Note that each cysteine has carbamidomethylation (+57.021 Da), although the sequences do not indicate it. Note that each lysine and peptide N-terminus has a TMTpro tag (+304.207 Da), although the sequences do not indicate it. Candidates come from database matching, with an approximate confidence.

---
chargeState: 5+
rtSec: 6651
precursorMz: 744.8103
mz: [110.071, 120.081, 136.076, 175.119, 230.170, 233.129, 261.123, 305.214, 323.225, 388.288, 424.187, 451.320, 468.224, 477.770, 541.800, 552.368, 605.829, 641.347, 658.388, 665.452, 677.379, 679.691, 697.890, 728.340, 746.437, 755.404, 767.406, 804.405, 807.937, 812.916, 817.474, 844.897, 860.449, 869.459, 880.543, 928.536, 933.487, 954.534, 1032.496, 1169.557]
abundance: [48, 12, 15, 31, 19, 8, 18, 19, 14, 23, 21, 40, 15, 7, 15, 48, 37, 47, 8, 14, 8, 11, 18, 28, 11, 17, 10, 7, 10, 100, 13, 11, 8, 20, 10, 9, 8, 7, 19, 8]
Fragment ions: 812.916 b12²⁺, 110.071 immonium H, 641.347 b9²⁺, 451.320 y1, 605.829 b8²⁺, 869.459 b13²⁺, 305.214 cleaved tag, 697.890 b10²⁺, 755.404 b11²⁺, 541.800 b7²⁺, 817.474 b5, 746.437 b4, 677.379 int(EDK), 860.449 b13-H2O²⁺, 933.487 b14²⁺, 954.534 b6, 804.405 b12-NH3²⁺, 477.770 b6²⁺
Best hit: ALQEAHQQALDDLQAEEDKVNSLNK (0.90)
Formula: C141[13C]21H266N38[15N]6O54; Theoretical neutral mass: 3718.9948 Da; Mass error: +5.5 ppm; Explained intensity: 55%; Backbone bonds with an ion: 12 of 24; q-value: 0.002; Organism: Homo sapiens; Neutral mass: 3719.015 Da

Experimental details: Sampled organism(s): Homo sapiens. Protease: trypsin. Fragmentation was carried out by HCD, with Orbitrap Exploris 480 as the instrument.